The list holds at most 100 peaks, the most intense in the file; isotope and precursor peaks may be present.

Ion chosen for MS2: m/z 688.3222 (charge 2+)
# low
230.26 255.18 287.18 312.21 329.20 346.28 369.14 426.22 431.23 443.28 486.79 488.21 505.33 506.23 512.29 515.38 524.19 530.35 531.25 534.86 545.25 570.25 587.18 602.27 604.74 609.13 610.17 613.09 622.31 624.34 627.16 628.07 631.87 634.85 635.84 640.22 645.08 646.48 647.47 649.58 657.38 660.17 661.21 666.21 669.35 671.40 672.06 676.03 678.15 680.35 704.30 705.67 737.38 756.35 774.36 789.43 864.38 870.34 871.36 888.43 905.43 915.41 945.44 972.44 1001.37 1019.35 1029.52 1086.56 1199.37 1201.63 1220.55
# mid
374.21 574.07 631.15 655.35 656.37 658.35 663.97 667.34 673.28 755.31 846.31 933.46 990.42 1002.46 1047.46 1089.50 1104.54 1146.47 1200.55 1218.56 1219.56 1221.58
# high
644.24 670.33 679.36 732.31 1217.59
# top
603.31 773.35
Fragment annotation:
- 443.28: y5
- 530.35: y6
- 644.24: y8
- 773.35: y9
- 888.43: y10
- 945.44: y11
- 1002.46: y12
- 1089.50: y13
- 287.18: b1
- 374.21: b2
- 431.23: b3
- 603.31: b5
- 732.31: b6
- 789.43: b7
- 846.31: b8
- 933.46: b9
- 990.42: b10
- 1047.46: b11
- 1104.54: b12
- 255.18: y2-NH3
- 312.21: y3-NH3
- 426.22: y5-NH3
- 755.31: y9-H2O
- 870.34: y10-H2O
- 915.41: b9-H2O
- 346.28: a2
- 704.30: a6
- 679.36: prec-H2O 2+
- 645.08: y8 isotope
- 774.36: y9 isotope
Interpretation: (tmt)-GSGGDEGGSGGGPR
Chance of being right: 0.99
Modifications: a TMT 6/10/11-plex tag on the N-terminus; Chemical formula: C50[13C]4H87N18[15N]O23; Monoisotopic mass: 1374.6327 Da; Share of listed intensity explained: 59%; Bond coverage: 12 of 13; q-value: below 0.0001; Neutral mass: 1374.630 Da

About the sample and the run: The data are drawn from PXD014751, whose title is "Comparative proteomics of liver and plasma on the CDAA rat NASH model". The analysed material came from Rattus norvegicus. The digest was prepared with trypsin. Measured on Orbitrap Fusion Lumos (CID). The fragment scans are low resolution (about ±0.5 m/z).